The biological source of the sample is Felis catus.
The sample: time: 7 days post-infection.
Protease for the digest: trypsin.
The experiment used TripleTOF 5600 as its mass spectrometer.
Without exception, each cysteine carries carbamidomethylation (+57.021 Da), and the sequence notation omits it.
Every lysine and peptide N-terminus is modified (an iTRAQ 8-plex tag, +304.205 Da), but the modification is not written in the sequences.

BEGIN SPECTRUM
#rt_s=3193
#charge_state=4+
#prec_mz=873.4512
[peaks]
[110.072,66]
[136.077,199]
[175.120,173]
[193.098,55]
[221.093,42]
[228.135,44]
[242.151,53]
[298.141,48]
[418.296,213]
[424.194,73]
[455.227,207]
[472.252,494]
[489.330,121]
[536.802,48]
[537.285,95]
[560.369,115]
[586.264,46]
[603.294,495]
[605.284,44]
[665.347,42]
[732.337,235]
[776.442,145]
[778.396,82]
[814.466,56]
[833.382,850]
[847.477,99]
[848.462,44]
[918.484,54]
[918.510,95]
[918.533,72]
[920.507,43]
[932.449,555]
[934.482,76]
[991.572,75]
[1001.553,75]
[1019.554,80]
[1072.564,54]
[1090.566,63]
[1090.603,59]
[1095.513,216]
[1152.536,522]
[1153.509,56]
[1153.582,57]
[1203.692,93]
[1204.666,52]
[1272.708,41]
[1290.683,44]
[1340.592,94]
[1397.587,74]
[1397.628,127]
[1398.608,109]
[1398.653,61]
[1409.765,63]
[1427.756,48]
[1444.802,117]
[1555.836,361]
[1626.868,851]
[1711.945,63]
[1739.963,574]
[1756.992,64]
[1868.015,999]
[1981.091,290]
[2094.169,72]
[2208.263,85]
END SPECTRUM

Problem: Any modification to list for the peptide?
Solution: No, none.

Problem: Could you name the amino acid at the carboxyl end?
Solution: That is arginine (R).

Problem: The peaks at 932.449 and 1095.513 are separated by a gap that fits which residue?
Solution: They sit 163.064 apart, and that matches tyrosine (Y) (residue mass 163.063).

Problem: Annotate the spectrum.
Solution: 175.120 = y1+ +R, 472.252 = y4+ +PAE, 603.294 = y5+ +M, 732.337 = y6+ +E, 833.382 = y7+ +T, 932.449 = y8+ +V, 1095.513 = y9+ +Y, 1152.536 = y10+ +G, 1340.592 = y12+ +GM, 1397.628 = y13+ +G, 418.296 = b1+ +L, 489.330 = b2+ +A, 560.369 = b3+ +A, 776.442 = b5+ +SE, 847.477 = b6+ +A, 918.510 = b7+ +A, 1019.554 = b8+ +T, 1090.603 = b9+ +A, 1203.692 = b10+ +I, 1427.756 = b12+ +SH, 1555.836 = b13+ +Q, 1626.868 = b14+ +A, 1739.963 = b15+ +I, 1868.015 = b16+ +Q, 1981.091 = b17+ +I, 2094.169 = b18+ +L, 2208.263 = b20+ +GG, 455.227 = y4-NH3+, 586.264 = y5-NH3+, 1001.553 = b8-H2O+, 1272.708 = b11-H2O+, 1409.765 = b12-H2O+, 991.572 = a8+, 193.098 = int GY-CO, 221.093 = int GY, 228.135 = int LGG, 242.151 = int IQ, 298.141 = int PAE, 424.194 = int SHQA, 110.072 = H immonium, 136.077 = Y immonium

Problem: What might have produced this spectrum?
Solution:
  LAASEAATAISHQAIQILGGMGYVTEMPAER: firm, 99%

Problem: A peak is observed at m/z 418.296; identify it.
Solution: m/z 418.296 = b1+; the first residue (L), charge 1+.

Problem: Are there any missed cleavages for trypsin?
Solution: No.